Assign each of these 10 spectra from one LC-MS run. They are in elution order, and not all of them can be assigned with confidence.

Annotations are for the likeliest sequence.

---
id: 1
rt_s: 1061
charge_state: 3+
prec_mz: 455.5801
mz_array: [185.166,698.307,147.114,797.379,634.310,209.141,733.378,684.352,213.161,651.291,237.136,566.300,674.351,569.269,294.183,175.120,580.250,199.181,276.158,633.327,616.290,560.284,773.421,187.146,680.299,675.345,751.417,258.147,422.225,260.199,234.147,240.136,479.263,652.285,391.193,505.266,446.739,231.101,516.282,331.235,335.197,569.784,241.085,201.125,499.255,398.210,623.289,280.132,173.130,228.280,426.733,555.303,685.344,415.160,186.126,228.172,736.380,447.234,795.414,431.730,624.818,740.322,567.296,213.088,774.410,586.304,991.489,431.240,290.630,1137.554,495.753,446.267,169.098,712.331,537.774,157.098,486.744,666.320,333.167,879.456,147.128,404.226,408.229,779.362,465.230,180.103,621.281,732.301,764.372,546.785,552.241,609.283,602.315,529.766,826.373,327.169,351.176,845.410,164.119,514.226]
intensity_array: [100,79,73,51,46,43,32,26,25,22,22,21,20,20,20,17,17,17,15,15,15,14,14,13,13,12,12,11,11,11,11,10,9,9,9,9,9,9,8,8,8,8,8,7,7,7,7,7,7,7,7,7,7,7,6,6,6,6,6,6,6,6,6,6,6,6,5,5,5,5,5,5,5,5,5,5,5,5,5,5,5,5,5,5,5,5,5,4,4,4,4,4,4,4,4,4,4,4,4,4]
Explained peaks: [(147.114, "y1"), (228.172, "b2"), (240.136, "y4 2+"), (294.183, "y2"), (391.193, "y3-NH3"), (408.229, "y3"), (431.240, "y7-H2O 2+"), (431.730, "y7-NH3 2+"), (479.263, "y4"), (495.753, "y8-H2O 2+"), (560.284, "y9-H2O 2+"), (566.300, "y5"), (569.269, "y9 2+"), (624.818, "y10-NH3 2+"), (633.327, "y10 2+"), (751.417, "y6"), (879.456, "y7"), (991.489, "y8-NH3"), (1137.554, "y9")]
Suggested sequence: VKEEQK[Carbamidomethyl]SANFK [90%]

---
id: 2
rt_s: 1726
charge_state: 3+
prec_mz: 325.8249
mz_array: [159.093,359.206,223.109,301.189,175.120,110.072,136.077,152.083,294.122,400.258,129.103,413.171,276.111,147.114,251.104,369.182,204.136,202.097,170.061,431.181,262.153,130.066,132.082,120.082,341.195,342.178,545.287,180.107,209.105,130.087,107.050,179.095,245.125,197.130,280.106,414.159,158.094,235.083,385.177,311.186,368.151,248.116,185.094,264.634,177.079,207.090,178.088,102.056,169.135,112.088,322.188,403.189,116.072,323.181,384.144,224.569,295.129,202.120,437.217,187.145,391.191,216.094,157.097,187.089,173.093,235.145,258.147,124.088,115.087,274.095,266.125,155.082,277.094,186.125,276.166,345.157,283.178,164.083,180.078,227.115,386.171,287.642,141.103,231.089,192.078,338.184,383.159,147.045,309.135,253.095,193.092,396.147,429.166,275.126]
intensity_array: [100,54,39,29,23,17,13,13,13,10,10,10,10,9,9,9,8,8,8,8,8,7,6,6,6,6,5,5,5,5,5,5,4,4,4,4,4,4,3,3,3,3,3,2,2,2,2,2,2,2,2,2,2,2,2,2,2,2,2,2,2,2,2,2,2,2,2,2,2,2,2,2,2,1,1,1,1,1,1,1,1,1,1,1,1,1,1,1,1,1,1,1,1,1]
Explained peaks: [(110.072, "imm H"), (112.088, "imm R-NH3"), (152.083, "a1"), (157.097, "internal PS-CO"), (158.094, "y1-NH3"), (159.093, "imm W"), (175.120, "y1"), (180.078, "b1"), (180.107, "y3 2+"), (185.094, "internal PS"), (207.090, "b3-H2O 2+"), (216.094, "b3 2+"), (245.125, "y2-NH3"), (262.153, "y2"), (264.634, "y4-NH3 2+"), (266.125, "a2"), (276.111, "b2-H2O"), (277.094, "b2-NH3"), (294.122, "b2"), (309.135, "b4 2+"), (341.195, "y3-H2O"), (342.178, "y3-NH3"), (359.206, "y3"), (403.189, "a3"), (413.171, "b3-H2O"), (414.159, "b3-NH3"), (431.181, "b3"), (545.287, "y4")]
Suggested sequence: [Acetyl]-HNHWPSR [80%]

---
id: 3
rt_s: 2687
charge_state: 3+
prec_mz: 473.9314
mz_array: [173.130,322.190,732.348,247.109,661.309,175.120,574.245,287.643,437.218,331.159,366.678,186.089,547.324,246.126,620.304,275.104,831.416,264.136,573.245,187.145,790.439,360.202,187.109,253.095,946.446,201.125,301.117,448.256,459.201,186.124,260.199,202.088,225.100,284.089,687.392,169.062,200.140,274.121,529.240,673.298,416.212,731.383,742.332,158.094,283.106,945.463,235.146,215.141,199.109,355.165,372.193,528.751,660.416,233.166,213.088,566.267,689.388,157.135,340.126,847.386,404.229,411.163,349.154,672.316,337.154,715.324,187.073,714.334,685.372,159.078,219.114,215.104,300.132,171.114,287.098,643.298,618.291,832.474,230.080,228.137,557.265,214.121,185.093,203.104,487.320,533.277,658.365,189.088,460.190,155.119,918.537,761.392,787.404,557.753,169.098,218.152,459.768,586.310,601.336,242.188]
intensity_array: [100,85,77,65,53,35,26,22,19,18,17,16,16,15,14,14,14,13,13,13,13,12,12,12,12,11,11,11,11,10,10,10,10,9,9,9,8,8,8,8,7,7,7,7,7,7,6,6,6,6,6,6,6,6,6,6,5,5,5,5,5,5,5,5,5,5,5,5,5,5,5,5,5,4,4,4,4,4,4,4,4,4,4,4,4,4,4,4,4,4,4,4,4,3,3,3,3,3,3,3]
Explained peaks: [(173.130, "a2"), (187.145, "y3 2+"), (201.125, "b2"), (242.188, "y2-H2O"), (260.199, "y2"), (459.768, "y8 2+"), (487.320, "y4"), (601.336, "y11-H2O 2+"), (658.365, "y12-NH3 2+"), (689.388, "y6"), (790.439, "y7"), (918.537, "y8")]
Suggested sequence: SIETAKTSN[Deamidated]NIIK [30%]; alternatively SIETAKTSNN[Deamidated]IIK [15%]

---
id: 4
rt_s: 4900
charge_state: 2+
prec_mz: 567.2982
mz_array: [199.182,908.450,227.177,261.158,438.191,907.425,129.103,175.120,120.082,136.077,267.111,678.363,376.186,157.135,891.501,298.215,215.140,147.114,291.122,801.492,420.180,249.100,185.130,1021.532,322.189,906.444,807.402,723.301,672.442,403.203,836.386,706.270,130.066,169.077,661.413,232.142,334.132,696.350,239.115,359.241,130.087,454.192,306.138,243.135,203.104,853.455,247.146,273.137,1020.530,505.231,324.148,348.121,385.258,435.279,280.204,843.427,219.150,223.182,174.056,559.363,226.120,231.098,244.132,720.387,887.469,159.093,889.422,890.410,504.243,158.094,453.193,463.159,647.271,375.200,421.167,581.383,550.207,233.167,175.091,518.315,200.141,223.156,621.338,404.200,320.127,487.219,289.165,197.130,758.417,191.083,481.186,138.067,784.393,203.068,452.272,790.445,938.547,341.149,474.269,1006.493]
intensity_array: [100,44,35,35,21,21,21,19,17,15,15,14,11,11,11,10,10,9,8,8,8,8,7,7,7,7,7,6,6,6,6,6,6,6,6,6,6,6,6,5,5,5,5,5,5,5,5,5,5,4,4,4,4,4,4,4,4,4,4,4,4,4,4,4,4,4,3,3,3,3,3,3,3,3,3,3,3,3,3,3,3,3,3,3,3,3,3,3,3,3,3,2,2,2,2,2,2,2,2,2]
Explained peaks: [(129.103, "y1-H2O"), (130.087, "y1-NH3"), (147.114, "y1"), (244.132, "y2-NH3"), (261.158, "y2"), (376.186, "y3"), (403.203, "b4"), (758.417, "b7")]
Suggested sequence: SMALELLDNK [40%]

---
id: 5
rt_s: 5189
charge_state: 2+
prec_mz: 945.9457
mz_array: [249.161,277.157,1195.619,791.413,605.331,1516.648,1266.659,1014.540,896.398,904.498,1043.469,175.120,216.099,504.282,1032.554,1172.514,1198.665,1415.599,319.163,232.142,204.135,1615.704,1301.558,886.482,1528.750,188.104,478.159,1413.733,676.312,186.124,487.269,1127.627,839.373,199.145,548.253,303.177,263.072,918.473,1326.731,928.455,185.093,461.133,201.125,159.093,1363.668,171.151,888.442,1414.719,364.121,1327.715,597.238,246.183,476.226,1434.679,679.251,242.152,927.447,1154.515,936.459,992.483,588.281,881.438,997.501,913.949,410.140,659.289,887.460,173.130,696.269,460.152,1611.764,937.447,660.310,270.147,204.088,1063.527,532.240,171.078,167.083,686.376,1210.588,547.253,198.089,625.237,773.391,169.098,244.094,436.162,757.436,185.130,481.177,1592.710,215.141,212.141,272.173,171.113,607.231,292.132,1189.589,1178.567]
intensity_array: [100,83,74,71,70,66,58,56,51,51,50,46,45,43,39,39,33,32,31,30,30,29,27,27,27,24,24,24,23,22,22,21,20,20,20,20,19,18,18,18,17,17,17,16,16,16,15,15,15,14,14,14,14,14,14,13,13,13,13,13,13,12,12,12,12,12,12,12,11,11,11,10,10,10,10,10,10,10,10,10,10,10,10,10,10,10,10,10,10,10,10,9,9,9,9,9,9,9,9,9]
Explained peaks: [(159.093, "imm W"), (186.124, "y2-H2O"), (188.104, "a2"), (198.089, "b2-H2O"), (204.135, "y2"), (216.099, "b2"), (319.163, "y3"), (364.121, "internal TM[Oxidation]D"), (410.140, "internal M[Oxidation]DF"), (460.152, "b4-H2O"), (461.133, "b4-NH3"), (478.159, "b4"), (481.177, "internal M[Oxidation]DFA"), (504.282, "y4"), (588.281, "internal WTK[Carbamidomethyl]D"), (597.238, "a5"), (605.331, "y5"), (607.231, "b5-H2O"), (625.237, "b5"), (679.251, "b6-NH3"), (696.269, "b6"), (773.391, "y6-H2O"), (791.413, "y6"), (886.482, "y7-H2O"), (887.460, "y7-NH3"), (904.498, "y7"), (913.949, "p-CH4SO 2+"), (937.447, "p-NH3 2+"), (1014.540, "y8-H2O"), (1032.554, "y8"), (1195.619, "y9"), (1266.659, "y10"), (1413.733, "y11"), (1528.750, "y12")]
Suggested sequence: NTM[Oxidation]DFAYQLWTK[Carbamidomethyl]DGK [75%]

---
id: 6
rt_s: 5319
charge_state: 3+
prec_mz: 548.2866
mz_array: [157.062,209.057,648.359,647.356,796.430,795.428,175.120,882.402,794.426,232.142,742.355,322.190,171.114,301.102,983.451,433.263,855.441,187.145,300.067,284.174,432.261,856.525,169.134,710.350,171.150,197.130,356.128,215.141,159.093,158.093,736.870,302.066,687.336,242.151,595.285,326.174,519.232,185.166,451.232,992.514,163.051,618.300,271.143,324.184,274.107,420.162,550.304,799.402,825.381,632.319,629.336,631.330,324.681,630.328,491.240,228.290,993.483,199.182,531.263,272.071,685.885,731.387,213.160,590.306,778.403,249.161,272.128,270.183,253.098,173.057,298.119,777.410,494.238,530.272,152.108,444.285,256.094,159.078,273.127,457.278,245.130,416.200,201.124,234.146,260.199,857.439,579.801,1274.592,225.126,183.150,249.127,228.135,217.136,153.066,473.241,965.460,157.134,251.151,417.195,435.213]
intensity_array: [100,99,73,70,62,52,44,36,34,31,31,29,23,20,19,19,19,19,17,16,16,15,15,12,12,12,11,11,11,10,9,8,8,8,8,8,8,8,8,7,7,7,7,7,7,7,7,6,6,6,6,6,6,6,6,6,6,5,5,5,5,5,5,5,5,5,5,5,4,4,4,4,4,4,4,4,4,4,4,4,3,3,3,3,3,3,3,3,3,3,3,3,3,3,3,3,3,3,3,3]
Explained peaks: [(158.093, "y1-NH3"), (171.114, "b2"), (175.120, "y1"), (232.142, "y2"), (270.183, "b3"), (494.238, "y4"), (595.285, "y5"), (687.336, "y12 2+"), (736.870, "y13 2+"), (742.355, "y6"), (777.410, "y14-H2O 2+"), (855.441, "y7"), (1274.592, "y11")]
Suggested sequence: AVVVN[Ammonia-loss]GQHIFTFDGR [45%]; alternatively AVVVNGQ[Ammonia-loss]HIFTFDGR [30%]

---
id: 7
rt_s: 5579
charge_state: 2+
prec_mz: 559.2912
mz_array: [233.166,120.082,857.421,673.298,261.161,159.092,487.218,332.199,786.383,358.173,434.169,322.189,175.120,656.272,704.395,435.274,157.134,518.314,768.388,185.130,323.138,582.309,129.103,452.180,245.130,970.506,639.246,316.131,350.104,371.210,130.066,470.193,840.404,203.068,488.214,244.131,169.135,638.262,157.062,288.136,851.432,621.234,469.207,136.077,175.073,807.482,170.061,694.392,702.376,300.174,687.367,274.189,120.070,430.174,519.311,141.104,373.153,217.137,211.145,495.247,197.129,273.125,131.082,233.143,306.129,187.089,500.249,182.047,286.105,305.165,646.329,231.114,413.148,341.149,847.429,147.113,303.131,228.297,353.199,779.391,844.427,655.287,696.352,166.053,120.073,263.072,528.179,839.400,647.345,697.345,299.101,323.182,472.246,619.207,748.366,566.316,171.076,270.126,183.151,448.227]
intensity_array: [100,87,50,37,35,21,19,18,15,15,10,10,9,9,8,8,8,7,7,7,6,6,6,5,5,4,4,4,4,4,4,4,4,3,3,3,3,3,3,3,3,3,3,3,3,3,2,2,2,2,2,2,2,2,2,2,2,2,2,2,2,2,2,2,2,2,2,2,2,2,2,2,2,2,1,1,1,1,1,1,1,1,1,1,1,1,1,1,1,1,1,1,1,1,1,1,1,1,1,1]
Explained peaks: [(120.082, "imm F"), (129.103, "y1-H2O"), (147.113, "y1"), (157.134, "internal IA-CO"), (159.092, "imm W"), (185.130, "internal IA"), (233.166, "a2"), (244.131, "y2"), (261.161, "b2"), (288.136, "internal WE-CO"), (300.174, "internal LW"), (316.131, "internal WE"), (332.199, "b3"), (341.149, "y3-NH3"), (358.173, "y3"), (371.210, "internal ALW"), (430.174, "internal WEN"), (469.207, "y4-H2O"), (470.193, "y4-NH3"), (487.218, "y4"), (655.287, "y5-H2O"), (656.272, "y5-NH3"), (673.298, "y5"), (786.383, "y6"), (857.421, "y7"), (970.506, "y8")]
Suggested sequence: FIALWENN[Ammonia-loss]K [75%]

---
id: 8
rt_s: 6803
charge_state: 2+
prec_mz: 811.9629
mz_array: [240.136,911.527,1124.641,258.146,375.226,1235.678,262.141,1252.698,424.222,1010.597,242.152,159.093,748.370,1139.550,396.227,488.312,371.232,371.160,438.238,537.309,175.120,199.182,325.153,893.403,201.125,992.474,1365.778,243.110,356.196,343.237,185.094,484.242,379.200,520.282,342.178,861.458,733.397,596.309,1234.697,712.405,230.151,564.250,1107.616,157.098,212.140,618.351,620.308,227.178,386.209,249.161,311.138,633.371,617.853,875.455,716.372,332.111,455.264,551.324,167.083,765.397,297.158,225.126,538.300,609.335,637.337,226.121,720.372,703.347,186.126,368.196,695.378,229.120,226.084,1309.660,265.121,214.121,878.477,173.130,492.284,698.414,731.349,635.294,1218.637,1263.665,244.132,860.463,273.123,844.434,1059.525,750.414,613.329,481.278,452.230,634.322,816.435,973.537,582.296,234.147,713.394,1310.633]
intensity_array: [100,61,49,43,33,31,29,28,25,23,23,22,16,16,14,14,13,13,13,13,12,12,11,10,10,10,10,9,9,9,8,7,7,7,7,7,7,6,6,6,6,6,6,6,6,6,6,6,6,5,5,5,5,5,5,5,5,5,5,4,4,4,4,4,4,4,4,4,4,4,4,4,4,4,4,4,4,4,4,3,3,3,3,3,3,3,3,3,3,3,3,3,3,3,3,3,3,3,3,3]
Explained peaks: [(173.130, "internal SI-CO"), (186.126, "internal NV-CO"), (199.182, "internal II-CO"), (201.125, "internal SI"), (214.121, "internal NV"), (227.178, "internal II"), (229.120, "internal ID"), (230.151, "a3"), (240.136, "b3-H2O"), (242.152, "internal IQ"), (243.110, "internal QN"), (244.132, "y2-H2O"), (258.146, "b3"), (262.141, "y2"), (311.138, "internal VNN[Ammonia-loss]"), (325.153, "internal NN[Ammonia-loss]L"), (342.178, "internal QNV"), (343.237, "a4"), (356.196, "internal IQN"), (371.232, "b4"), (375.226, "y3"), (424.222, "internal VNN[Ammonia-loss]L"), (438.238, "internal NN[Ammonia-loss]LI"), (455.264, "internal IQNV"), (481.278, "b5-H2O"), (488.312, "y4"), (596.309, "b6-NH3"), (613.329, "b6"), (617.853, "y11-H2O 2+"), (618.351, "y11-H2O 2+ isotope"), (695.378, "b7-NH3"), (698.414, "y6"), (712.405, "b7"), (911.527, "y8"), (1010.597, "y9"), (1107.616, "y10-NH3"), (1124.641, "y10"), (1234.697, "y11-H2O"), (1235.678, "y11-NH3"), (1252.698, "y11"), (1365.778, "y12")]
Suggested sequence: GSIIQNVVNN[Ammonia-loss]LIIDK [50%]; alternatively GSIIQNVVN[Ammonia-loss]NLIIDK [25%]

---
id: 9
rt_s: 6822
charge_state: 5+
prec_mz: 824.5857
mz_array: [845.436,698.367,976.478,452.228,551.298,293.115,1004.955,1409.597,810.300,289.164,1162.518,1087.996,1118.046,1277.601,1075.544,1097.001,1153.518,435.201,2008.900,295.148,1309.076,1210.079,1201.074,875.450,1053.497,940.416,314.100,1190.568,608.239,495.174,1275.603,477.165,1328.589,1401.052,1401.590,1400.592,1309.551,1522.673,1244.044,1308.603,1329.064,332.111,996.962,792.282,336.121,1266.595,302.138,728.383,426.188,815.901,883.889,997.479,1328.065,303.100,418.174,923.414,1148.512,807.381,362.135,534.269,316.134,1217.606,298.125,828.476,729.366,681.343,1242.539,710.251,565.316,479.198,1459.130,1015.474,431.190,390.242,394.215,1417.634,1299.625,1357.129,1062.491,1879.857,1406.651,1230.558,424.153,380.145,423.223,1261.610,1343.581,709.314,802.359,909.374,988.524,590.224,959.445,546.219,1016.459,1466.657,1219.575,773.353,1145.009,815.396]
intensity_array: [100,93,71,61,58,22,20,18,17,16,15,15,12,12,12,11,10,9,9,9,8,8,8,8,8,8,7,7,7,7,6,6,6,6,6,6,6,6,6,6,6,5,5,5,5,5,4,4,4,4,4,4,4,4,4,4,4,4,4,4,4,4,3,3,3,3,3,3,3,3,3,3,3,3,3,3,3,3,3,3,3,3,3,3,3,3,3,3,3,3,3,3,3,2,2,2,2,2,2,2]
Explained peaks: [(289.164, "y2"), (293.115, "internal YE"), (295.148, "internal FF"), (298.125, "internal PSM-H2O"), (302.138, "internal SDV"), (314.100, "internal ESD-H2O"), (316.134, "internal PSM"), (332.111, "internal ESD"), (336.121, "internal YGD"), (362.135, "internal YES-H2O"), (380.145, "internal YES"), (390.242, "b3"), (394.215, "internal FFV"), (423.223, "y6 2+"), (424.153, "internal MYE"), (426.188, "internal MFF"), (435.201, "y3-NH3"), (452.228, "y3"), (479.198, "internal PSMY"), (495.174, "internal YESD"), (534.269, "y4-NH3"), (551.298, "y4"), (608.239, "internal PSMYE"), (681.343, "y5-NH3"), (698.367, "y5"), (845.436, "y6"), (959.445, "y7-NH3"), (976.478, "y7"), (996.962, "b16 2+"), (1075.544, "y8"), (1118.046, "b18 2+"), (1190.568, "y9"), (1201.074, "b20-H2O 2+"), (1210.079, "b20 2+"), (1266.595, "b21-H2O 2+"), (1275.603, "b21 2+"), (1277.601, "y10"), (1357.129, "b22 2+"), (1406.651, "y11"), (1522.673, "b25 2+")]
Suggested sequence: IIYGDSTADTFK[Carbamidomethyl]HHWYLEPSMYESDVMFFVYNR [25%]; alternatively IIYGDSTADTFKH[Carbamidomethyl]HWYLEPSMYESDVMFFVYNR [15%]; alternatively IIYGDSTADTFKHH[Carbamidomethyl]WYLEPSMYESDVMFFVYNR [15%]; alternatively IIYGD[Carbamidomethyl]STADTFKHHWYLEPSMYESDVMFFVYNR [5%]

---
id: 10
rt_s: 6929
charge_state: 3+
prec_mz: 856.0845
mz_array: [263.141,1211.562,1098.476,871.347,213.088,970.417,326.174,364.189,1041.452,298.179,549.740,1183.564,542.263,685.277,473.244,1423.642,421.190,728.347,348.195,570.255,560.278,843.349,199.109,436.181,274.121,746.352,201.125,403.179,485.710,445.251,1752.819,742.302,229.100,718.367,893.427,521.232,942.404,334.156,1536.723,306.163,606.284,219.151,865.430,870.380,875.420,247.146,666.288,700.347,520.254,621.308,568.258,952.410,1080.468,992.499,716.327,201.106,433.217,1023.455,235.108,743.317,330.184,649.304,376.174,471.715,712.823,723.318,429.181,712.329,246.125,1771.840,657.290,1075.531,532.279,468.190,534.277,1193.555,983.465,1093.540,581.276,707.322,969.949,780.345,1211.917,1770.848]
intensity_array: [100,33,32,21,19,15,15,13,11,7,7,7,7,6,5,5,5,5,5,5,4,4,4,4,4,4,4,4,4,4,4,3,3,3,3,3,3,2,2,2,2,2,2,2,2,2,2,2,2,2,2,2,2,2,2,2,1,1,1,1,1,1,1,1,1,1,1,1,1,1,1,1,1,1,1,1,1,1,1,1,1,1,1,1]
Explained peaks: [(199.109, "internal TP"), (201.106, "a2"), (201.125, "internal VT"), (213.088, "internal PD"), (219.151, "internal FV-CO"), (229.100, "b2"), (235.108, "internal FS"), (246.125, "internal SW-CO"), (247.146, "internal FV"), (263.141, "y2"), (274.121, "internal SW"), (298.179, "internal VTP"), (306.163, "internal WF-CO"), (326.174, "internal LPD"), (330.184, "internal IFS-H2O"), (334.156, "internal WF"), (348.195, "internal IFS"), (364.189, "y3"), (376.174, "b3"), (403.179, "internal FSW-H2O"), (421.190, "internal FSW"), (436.181, "b8 2+"), (445.251, "y4-H2O"), (473.244, "internal PDIF"), (485.710, "b9 2+"), (521.232, "b10 2+"), (534.277, "internal IFSW"), (549.740, "b11 2+"), (560.278, "internal PDIFS"), (568.258, "internal FSWF"), (570.255, "b5"), (606.284, "b12 2+"), (657.290, "a6"), (685.277, "b6"), (712.329, "b14 2+"), (742.302, "b7"), (746.352, "internal PDIFSW"), (843.349, "a8"), (865.430, "y7-H2O"), (871.347, "b8"), (952.410, "b9-H2O"), (969.949, "b18-H2O 2+"), (970.417, "b9"), (1023.455, "b10-H2O"), (1041.452, "b10"), (1080.468, "b11-H2O"), (1098.476, "b11"), (1183.564, "a12"), (1193.555, "b12-H2O"), (1211.562, "b12"), (1423.642, "b14"), (1536.723, "b15"), (1752.819, "b17-H2O"), (1770.848, "b17"), (1771.840, "b17 isotope")]
Suggested sequence: [Delta:H(2)C(2)]-MAFGHDGEVAGLPDIFSWFVTPF [80%]

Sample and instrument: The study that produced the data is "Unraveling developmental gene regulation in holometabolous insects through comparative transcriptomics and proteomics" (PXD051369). Organism: Bombyx mori. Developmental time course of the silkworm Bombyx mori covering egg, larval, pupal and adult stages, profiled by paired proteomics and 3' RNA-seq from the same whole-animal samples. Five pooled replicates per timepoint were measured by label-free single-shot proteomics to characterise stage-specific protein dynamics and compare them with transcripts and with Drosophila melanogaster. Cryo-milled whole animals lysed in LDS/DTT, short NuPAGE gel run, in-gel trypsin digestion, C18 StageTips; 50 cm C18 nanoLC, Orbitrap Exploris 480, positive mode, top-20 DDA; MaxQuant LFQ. Experimental condition: material: whole animal; time: egg, freshly laid (white); stage: egg. Protein digestion was performed with trypsin. Spectra were recorded on Orbitrap Exploris 480 using HCD fragmentation.